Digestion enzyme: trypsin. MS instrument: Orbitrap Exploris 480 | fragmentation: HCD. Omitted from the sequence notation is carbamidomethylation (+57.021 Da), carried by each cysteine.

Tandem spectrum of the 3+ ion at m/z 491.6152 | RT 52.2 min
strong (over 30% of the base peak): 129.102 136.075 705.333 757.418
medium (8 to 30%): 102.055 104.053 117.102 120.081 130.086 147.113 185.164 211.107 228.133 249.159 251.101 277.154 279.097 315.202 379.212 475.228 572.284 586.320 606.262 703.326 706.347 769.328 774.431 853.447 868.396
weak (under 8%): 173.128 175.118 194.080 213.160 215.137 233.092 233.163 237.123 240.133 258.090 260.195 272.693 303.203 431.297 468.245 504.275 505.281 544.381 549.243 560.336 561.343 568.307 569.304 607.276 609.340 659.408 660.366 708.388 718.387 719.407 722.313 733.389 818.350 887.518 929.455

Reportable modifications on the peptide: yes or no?
No, none.

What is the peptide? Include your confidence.
KEINTLDDLKGVK
Confidence: 99%

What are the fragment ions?
ion	m/z
y1-H2O	129.102
y7-NH3++	379.212
y7	774.431
y1	147.113
b5	586.320
immonium E	102.055
y1-NH3	130.086
y6	659.408
y3	303.203
b5-H2O	568.307
y4	431.297
y5++	272.693
y8	887.518
y5	544.381
b4-NH3	468.245
b8	929.455
b2-H2O	240.133
Probable co-eluting peptide: IYVMNEGR (2+, m/z 491.24): y1 175.118, b2 277.154, y4 475.228, y5 606.262, y6 705.333, y7 868.396